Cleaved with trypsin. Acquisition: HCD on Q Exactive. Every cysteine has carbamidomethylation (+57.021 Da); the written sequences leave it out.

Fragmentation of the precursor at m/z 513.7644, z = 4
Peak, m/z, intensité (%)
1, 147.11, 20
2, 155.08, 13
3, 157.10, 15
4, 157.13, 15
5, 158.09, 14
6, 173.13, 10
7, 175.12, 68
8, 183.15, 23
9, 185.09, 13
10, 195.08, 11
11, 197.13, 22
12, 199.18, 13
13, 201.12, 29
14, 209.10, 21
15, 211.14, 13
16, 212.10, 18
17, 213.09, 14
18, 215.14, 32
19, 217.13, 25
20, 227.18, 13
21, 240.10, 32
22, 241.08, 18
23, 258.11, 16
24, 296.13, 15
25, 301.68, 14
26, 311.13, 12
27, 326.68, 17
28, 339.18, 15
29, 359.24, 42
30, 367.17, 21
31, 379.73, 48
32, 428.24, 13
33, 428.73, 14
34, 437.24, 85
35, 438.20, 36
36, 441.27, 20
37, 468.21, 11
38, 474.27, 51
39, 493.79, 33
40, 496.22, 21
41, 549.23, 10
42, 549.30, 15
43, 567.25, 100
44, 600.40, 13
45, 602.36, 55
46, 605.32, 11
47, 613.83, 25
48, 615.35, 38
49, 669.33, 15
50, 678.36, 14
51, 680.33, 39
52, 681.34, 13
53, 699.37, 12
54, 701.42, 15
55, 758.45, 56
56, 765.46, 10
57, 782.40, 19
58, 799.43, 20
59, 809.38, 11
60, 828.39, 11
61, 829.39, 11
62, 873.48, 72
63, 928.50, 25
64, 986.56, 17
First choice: ASAHAEIEQELN[Deamidated]GVKDALR
Conf.: 99%
PTMs: deamidation on N12
Precursor mass error: +0.1 ppm
Annotation:
  157.10 int(GV)
  158.09 y1-NH3
  175.12 y1
  209.10 int(AH)
  212.10 b3-H2O
  240.10 int(EQ-H2O)
  258.11 int(EQ)
  296.13 int(SAH)
  301.68 y5++
  339.18 a4
  359.24 y3
  367.17 b4
  379.73 y7++
  428.24 y8-H2O++
  428.73 y8-NH3++
  437.24 y8++
  438.20 b5
  474.27 y4
  493.79 y9++
  549.30 y10-H2O++
  567.25 b6
  602.36 y5
  613.83 y11-NH3++
  680.33 b7
  758.45 y7
  809.38 b8
  873.48 y8
  986.56 y9